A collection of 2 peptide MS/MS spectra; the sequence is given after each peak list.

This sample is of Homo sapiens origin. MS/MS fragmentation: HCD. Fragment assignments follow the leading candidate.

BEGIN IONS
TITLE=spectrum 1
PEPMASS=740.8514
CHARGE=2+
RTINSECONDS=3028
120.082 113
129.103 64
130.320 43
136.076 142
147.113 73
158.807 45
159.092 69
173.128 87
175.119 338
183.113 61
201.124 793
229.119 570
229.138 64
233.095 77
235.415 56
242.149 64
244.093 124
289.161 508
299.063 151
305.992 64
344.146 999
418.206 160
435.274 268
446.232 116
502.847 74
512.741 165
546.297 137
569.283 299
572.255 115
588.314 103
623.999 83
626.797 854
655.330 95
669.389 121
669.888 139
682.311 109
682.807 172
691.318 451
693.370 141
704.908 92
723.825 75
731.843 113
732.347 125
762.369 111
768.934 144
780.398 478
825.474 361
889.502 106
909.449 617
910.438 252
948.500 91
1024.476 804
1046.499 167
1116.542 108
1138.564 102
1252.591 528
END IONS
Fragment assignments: {"175.119": "y(1) +R", "289.161": "y(2) +N", "418.206": "y(3) +E", "546.297": "y(4) +K", "693.370": "y(5) +F", "780.398": "y(6) +S", "909.449": "y(7) +E", "1024.476": "y(8) +D", "512.741": "y(8)(2+)", "569.283": "y(9)(2+) +L", "1252.591": "y(10) +D", "626.797": "y(10)(2+)", "691.318": "y(11)(2+) +E", "229.119": "b(2) +VE", "344.146": "b(3) +D", "572.255": "b(5) +LD", "682.311": "y(11)-18(2+)", "682.807": "y(11)-17(2+)", "201.124": "a(2)", "731.843": "precursor-18(2+)", "732.347": "precursor-17(2+)", "244.093": "internal-EN", "120.082": "F immonium"}
Rank 1: VEDLDESFKENR
Posterior probability: 99%

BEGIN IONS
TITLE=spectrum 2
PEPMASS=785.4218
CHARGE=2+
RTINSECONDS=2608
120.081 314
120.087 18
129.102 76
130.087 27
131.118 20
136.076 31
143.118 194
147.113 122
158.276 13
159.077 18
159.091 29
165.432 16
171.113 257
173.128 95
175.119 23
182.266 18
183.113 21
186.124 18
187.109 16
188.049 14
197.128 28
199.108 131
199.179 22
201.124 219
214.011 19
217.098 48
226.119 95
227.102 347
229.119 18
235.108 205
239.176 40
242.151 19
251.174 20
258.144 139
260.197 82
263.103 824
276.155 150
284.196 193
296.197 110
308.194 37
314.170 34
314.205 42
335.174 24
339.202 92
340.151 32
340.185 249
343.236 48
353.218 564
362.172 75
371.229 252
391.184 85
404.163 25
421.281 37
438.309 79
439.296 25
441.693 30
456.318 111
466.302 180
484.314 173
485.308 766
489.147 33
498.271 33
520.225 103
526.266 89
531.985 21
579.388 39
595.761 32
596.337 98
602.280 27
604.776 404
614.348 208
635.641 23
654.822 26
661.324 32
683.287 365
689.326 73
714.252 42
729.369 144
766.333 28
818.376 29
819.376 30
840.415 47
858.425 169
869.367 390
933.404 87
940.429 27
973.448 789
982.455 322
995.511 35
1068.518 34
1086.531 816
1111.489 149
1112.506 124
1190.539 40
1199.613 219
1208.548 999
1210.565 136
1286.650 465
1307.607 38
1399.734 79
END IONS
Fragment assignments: {"147.113": "y(1) +K", "260.197": "y(2) +L", "485.308": "y(4) +PQ", "614.348": "y(5) +E", "858.425": "y(7) +ED", "973.448": "y(8) +D", "1086.531": "y(9) +L", "1199.613": "y(10) +L", "1286.650": "y(11) +S", "1399.734": "y(12) +I", "171.113": "b(2) +GI", "284.196": "b(3) +I", "371.229": "b(4) +S", "484.314": "b(5) +L", "129.102": "y(1)-18", "130.087": "y(1)-17", "596.337": "y(5)-18", "840.415": "y(7)-18", "1068.518": "y(9)-18", "353.218": "b(4)-18", "466.302": "b(5)-18", "579.388": "b(6)-18", "143.118": "a(2)", "343.236": "a(4)", "456.318": "a(5)", "173.128": "internal-IS-28", "183.113": "internal-IS-18", "199.108": "internal-EP-28", "201.124": "internal-IS", "226.119": "internal-PQ", "227.102": "internal-EP", "229.119": "internal-LD", "242.151": "internal-QL", "296.197": "internal-IIS-18", "314.205": "internal-IIS", "339.202": "internal-PQL", "489.147": "internal-DEDE"}
Rank 1: GIISLLDEDEPQLK
Posterior probability: 99%